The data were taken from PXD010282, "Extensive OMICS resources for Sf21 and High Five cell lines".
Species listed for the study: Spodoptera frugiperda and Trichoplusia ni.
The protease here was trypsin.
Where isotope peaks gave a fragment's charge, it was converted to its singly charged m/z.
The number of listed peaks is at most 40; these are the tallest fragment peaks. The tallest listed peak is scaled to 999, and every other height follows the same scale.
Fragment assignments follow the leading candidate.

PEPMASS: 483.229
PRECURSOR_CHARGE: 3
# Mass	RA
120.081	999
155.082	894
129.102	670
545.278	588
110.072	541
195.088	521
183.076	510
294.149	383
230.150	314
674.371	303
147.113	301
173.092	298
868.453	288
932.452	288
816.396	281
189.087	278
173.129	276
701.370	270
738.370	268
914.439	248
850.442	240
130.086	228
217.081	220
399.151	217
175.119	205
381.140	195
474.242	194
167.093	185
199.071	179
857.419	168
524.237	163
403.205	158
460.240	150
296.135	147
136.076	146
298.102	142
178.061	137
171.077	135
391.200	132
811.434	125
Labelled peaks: y1 147.113, y2 294.149, y4 524.237, y6 738.370, y8 932.452, y1-18 129.102, y1-17 130.086, y2-64 230.150, y4-64 460.240, y6-64 674.371, y7-64 811.434, y7-18 857.419, y8-64 868.453, y8-18 914.439, b2-18 183.076, b3-18 298.102, b4-18 399.151, a2 173.092, int(GHT) 296.135, imm(H) 110.072
Candidate: EADTVGHTLTEM[Oxidation]K (90%)
Modifications: oxidation on M12; Chemical formula: C59H98N16O24S; Monoisotopic mass: 1446.6661 Da; Share of listed intensity explained: 48%; Bond coverage: 5 of 12; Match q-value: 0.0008; Taxon: Spodoptera frugiperda; Residues whose order the peaks leave open: E1-V5, G6-H7, T8-L9, T10-E11